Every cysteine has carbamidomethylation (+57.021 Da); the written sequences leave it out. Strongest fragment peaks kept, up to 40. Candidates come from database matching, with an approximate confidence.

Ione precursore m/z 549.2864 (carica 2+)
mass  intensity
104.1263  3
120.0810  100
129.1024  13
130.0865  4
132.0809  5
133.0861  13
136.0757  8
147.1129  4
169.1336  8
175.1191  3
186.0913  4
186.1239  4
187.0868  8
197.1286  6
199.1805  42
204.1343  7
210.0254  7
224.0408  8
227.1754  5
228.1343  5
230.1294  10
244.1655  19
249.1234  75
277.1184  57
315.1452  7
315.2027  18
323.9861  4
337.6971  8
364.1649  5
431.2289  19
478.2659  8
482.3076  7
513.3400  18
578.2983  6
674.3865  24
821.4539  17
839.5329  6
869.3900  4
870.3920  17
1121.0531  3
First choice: FEFPVYAPK [confident, 99%]
Backbone bonds with an ion: 6 of 8
Source protein: Transmembrane 9 superfamily member (Tm9sf5, A2AFI6)
Organism: Mus musculus
Measured neutral mass: 1096.558 Da
Peak assignments:
imm. F	120.0810
a2	249.1234
b2	277.1184
y6	674.3865
int(PVYA)	431.2289
y2	244.1655
y3	315.2027
y7	821.4539
y1-H2O	129.1024
imm. Y	136.0757
y4	478.2659
int(PV-CO)	169.1336
y6++	337.6971
int(PV)	197.1286
y1-NH3	130.0865
y1	147.1129

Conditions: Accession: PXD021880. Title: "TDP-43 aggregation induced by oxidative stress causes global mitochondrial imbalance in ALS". Sample species: Mus musculus. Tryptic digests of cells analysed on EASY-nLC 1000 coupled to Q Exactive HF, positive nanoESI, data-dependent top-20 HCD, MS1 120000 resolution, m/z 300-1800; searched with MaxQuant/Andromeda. Cleaved with trypsin. The instrument was Q Exactive HF. Peaks come from MaxQuant's processed lists, in which most multiply charged fragments are given as 1+.